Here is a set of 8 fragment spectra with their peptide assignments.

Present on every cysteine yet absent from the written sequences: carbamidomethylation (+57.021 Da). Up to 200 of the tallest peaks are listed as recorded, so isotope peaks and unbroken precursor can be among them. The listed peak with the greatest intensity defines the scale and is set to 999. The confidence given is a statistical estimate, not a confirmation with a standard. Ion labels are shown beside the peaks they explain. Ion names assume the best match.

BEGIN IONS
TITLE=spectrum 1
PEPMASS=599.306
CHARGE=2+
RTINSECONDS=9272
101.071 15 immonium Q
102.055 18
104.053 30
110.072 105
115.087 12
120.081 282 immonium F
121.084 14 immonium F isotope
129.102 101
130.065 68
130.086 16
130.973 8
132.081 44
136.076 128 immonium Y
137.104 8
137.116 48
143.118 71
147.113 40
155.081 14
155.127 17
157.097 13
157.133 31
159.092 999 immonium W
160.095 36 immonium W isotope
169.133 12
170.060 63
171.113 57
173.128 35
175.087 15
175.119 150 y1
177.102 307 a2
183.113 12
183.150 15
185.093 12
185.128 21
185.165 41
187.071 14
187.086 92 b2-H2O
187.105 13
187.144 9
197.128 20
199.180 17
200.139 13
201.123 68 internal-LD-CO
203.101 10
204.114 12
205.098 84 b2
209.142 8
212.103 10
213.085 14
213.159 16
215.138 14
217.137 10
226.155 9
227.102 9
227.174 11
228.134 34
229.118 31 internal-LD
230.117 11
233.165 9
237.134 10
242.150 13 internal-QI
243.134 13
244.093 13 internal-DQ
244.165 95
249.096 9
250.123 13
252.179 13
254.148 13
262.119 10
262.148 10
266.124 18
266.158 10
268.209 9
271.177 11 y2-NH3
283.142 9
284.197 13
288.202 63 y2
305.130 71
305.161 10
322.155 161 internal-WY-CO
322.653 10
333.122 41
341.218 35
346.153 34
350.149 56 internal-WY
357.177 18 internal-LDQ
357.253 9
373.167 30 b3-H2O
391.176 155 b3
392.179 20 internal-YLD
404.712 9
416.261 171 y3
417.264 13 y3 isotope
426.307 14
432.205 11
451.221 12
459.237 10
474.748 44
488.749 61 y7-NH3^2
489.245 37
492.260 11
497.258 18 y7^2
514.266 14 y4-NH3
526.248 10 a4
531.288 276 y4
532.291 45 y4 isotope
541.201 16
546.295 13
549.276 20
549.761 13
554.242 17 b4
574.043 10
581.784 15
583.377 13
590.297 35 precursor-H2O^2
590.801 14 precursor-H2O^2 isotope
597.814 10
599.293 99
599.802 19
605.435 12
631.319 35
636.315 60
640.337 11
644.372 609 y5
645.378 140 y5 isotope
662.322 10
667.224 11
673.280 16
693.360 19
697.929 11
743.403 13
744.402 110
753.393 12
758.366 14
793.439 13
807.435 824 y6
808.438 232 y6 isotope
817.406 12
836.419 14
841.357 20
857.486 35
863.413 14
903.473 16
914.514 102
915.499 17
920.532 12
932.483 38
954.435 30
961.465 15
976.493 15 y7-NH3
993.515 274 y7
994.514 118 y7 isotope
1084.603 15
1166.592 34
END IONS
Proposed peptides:
* GFWYLDQIR, probability 0.99
Observed mass: 1196.597 Da

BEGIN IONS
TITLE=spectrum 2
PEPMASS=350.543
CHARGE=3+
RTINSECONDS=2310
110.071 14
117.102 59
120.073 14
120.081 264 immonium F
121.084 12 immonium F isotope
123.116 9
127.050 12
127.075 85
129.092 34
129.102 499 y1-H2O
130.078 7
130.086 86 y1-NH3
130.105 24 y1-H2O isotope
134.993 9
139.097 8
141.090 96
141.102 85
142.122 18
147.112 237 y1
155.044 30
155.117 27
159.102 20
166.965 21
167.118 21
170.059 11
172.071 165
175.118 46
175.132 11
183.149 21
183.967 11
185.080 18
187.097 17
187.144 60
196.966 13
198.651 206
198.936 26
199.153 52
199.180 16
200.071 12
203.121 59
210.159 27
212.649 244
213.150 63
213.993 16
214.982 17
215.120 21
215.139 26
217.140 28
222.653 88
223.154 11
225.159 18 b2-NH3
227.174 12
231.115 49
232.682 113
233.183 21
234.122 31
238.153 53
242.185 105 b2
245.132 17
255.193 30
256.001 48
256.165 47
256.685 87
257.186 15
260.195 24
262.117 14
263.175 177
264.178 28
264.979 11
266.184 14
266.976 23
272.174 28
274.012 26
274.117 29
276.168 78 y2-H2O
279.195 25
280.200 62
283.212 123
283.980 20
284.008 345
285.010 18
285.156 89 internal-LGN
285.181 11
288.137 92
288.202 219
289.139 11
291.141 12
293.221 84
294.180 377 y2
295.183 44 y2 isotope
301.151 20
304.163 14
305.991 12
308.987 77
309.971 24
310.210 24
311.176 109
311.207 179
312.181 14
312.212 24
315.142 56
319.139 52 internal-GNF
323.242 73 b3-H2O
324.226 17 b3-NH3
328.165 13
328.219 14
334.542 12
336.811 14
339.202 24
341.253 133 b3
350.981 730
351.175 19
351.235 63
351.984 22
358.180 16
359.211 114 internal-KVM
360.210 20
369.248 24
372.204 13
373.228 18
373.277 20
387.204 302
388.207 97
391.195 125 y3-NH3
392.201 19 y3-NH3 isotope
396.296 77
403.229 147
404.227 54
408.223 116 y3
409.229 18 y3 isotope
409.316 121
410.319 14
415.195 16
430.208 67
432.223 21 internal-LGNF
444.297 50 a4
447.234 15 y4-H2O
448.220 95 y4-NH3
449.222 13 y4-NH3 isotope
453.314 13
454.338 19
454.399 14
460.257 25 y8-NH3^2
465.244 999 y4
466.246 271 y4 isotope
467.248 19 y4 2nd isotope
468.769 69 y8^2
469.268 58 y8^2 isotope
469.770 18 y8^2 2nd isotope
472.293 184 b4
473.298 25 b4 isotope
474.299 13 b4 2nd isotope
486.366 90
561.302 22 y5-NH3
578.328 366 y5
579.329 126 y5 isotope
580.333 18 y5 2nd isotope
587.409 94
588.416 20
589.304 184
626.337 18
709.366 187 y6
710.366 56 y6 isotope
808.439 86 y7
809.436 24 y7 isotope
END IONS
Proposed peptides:
* LKVMLGNFK, probability 0.99
Observed mass: 1048.607 Da

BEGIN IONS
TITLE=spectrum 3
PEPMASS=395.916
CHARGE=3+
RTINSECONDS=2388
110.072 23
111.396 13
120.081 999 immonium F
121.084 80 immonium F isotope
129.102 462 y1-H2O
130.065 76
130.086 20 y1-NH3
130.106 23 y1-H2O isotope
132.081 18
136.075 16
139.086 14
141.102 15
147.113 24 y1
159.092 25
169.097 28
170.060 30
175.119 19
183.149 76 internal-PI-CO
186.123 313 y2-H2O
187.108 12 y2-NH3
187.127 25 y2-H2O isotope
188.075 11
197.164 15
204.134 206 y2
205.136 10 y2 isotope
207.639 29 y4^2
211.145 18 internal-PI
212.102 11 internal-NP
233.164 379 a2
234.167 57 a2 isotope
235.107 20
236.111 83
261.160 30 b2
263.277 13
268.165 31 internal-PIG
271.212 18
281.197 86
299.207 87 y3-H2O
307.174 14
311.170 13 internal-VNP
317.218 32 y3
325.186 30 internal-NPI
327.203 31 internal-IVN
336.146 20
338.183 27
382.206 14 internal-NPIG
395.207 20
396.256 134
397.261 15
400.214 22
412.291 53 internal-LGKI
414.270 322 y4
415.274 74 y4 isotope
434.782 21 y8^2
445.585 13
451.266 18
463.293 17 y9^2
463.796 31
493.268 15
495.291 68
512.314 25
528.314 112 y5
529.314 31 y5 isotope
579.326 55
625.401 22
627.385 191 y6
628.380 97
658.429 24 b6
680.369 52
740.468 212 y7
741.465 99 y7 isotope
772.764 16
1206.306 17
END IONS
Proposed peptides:
* FLGKIVNPIGK, probability 0.99
Observed mass: 1184.726 Da

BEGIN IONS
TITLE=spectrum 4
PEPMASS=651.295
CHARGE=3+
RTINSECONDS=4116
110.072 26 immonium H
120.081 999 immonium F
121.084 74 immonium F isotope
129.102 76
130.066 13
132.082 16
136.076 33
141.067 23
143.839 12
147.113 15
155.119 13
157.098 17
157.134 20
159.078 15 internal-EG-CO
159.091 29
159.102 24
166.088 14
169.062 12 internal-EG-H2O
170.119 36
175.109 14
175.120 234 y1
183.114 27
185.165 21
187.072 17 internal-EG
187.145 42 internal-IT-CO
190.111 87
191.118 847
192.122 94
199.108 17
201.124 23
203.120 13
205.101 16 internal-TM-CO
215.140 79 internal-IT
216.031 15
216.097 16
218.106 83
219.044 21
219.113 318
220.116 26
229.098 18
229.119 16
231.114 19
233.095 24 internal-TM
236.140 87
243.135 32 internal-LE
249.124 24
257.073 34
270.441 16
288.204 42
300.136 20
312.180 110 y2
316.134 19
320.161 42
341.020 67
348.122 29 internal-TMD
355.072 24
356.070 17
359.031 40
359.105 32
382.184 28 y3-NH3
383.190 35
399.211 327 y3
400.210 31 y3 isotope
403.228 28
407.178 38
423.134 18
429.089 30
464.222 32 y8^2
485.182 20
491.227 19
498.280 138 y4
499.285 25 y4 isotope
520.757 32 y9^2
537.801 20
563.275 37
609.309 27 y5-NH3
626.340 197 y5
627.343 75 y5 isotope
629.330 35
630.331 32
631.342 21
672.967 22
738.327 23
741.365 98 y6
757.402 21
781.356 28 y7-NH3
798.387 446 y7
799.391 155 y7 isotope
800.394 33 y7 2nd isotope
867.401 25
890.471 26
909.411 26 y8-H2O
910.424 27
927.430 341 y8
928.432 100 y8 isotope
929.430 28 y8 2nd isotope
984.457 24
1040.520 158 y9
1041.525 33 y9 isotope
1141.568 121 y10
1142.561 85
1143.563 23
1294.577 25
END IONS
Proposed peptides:
* [+43.0058]-FTMDCITLEGDQVSHR, probability 0.99
Observed mass: 1950.863 Da

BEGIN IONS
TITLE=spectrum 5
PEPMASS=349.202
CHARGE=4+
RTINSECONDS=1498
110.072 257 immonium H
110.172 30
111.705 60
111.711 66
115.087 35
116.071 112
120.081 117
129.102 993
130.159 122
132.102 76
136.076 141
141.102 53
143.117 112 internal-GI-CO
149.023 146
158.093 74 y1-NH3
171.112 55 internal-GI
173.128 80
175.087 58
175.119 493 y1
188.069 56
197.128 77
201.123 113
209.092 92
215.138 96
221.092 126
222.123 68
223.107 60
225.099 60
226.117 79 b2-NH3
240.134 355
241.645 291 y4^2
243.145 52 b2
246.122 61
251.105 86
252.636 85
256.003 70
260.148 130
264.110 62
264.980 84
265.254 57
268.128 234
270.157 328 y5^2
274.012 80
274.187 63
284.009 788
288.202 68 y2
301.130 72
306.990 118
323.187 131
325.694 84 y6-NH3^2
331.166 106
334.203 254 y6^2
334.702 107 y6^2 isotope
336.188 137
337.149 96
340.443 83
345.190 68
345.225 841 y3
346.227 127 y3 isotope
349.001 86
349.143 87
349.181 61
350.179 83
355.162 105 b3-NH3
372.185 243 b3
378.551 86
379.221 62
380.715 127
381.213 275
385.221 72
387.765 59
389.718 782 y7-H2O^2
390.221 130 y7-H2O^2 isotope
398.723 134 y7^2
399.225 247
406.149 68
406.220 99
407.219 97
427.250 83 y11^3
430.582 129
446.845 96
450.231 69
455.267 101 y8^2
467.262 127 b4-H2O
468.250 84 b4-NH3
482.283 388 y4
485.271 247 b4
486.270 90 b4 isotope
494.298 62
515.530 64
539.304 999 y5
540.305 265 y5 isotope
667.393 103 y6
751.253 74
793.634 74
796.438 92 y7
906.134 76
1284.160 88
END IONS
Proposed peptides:
* NKELIEKGHGIR, probability 0.99
Observed mass: 1392.779 Da

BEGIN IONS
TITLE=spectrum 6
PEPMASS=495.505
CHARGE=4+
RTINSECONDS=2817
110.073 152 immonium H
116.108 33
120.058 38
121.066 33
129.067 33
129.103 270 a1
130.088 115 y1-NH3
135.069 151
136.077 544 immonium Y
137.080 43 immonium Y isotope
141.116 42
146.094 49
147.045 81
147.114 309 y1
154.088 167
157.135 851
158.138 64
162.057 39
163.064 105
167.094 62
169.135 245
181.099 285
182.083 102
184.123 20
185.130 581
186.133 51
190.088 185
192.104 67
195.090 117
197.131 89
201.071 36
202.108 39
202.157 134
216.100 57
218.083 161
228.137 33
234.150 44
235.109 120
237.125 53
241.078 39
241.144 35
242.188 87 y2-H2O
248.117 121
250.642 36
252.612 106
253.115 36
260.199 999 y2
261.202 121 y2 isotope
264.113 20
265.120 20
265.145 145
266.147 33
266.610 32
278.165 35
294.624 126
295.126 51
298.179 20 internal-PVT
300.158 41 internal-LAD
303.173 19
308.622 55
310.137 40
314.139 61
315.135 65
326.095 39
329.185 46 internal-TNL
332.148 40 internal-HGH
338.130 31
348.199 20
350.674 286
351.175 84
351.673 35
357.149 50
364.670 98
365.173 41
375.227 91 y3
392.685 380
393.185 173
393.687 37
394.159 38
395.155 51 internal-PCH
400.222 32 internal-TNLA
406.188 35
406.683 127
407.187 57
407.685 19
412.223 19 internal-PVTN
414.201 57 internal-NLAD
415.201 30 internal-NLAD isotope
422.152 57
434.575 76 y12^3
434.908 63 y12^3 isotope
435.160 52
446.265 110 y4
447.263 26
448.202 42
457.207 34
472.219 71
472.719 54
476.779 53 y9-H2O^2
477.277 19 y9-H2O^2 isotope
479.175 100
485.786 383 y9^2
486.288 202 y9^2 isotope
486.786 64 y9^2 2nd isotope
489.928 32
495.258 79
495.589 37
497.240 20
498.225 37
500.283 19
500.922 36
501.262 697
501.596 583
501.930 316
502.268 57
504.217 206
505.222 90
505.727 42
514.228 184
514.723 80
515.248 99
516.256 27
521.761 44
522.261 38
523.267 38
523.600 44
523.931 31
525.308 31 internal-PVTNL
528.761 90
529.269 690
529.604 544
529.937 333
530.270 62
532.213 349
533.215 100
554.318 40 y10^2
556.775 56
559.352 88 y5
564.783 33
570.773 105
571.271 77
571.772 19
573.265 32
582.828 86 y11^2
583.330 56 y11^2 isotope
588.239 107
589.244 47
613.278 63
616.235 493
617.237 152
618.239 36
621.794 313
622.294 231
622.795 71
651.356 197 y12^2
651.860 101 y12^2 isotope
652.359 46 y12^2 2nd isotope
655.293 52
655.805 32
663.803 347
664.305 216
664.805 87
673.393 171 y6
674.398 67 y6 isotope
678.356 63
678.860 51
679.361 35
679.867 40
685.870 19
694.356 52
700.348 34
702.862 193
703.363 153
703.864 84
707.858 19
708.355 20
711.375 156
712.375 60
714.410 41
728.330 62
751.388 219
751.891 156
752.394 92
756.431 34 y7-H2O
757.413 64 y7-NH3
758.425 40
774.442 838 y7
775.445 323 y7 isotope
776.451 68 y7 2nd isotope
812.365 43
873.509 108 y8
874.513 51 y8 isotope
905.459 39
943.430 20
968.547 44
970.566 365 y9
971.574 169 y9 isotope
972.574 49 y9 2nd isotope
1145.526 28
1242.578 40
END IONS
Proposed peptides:
* [+43.0058]-LYTPCHGHPVTNLADLK, probability 0.99
Observed mass: 1977.991 Da

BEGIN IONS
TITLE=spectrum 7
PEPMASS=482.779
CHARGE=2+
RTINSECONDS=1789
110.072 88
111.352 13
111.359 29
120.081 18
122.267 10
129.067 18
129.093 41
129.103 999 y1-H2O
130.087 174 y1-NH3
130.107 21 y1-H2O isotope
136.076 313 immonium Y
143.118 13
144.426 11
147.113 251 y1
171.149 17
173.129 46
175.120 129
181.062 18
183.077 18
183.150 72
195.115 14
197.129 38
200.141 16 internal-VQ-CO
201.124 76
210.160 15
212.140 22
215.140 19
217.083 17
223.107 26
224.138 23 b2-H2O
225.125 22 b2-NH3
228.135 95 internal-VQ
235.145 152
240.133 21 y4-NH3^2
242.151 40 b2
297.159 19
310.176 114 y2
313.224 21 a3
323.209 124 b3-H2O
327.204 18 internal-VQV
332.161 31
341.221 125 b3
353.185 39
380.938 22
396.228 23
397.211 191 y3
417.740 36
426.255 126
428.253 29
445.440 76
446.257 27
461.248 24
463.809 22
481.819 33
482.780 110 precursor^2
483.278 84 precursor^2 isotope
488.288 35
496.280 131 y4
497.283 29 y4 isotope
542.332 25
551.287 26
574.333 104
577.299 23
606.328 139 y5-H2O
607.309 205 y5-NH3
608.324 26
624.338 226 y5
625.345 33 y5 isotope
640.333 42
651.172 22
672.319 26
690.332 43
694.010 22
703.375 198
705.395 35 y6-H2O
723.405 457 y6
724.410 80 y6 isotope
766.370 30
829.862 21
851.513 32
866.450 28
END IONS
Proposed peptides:
* QIVQVSYK, probability 0.99
Observed mass: 963.543 Da

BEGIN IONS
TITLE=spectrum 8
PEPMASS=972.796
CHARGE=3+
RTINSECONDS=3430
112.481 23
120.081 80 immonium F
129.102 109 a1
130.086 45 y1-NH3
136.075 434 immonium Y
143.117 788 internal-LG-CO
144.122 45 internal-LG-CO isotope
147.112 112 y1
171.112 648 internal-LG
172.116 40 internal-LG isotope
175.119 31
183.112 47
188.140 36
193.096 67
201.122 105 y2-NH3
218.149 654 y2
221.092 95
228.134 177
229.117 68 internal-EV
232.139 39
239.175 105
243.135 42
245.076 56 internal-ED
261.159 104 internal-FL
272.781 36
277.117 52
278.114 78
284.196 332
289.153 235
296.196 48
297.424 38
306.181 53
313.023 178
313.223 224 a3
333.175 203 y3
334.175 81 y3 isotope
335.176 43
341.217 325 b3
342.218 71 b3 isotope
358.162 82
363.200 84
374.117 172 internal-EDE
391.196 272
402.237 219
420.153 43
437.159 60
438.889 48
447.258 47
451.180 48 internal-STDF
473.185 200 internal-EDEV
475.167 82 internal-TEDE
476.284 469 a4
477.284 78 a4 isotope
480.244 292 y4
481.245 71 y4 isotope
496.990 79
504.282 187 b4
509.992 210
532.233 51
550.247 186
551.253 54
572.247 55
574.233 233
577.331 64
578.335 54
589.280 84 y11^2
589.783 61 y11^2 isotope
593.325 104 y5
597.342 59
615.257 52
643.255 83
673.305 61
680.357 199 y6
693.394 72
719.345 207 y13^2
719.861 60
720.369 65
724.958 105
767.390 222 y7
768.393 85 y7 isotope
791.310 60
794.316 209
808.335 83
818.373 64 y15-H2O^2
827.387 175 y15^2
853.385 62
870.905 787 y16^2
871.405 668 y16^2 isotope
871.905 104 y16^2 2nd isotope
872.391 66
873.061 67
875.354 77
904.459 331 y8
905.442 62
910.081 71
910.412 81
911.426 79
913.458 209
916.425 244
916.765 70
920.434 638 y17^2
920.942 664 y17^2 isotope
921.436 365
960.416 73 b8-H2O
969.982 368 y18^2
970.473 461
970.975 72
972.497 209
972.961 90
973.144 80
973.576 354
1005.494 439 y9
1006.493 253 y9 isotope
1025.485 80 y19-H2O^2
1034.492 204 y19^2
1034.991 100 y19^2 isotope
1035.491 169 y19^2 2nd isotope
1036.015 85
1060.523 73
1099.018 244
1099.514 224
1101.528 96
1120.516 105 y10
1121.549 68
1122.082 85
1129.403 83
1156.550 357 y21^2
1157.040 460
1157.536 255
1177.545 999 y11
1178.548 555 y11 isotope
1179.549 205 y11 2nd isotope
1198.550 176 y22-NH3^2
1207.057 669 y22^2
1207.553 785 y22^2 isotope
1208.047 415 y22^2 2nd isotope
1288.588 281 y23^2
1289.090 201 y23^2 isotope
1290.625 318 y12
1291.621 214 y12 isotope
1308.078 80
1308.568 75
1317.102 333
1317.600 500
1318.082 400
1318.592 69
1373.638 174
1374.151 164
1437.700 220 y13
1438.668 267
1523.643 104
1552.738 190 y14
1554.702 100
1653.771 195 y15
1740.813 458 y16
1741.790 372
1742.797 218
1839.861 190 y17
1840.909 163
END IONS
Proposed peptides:
* [+43.0058]-ILAYTEDEVVSTDFLGDTHSSIFDAK, probability 0.98
Observed mass: 2915.366 Da

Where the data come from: The sample analysed here came from Homo sapiens. The method of fragmentation was HCD.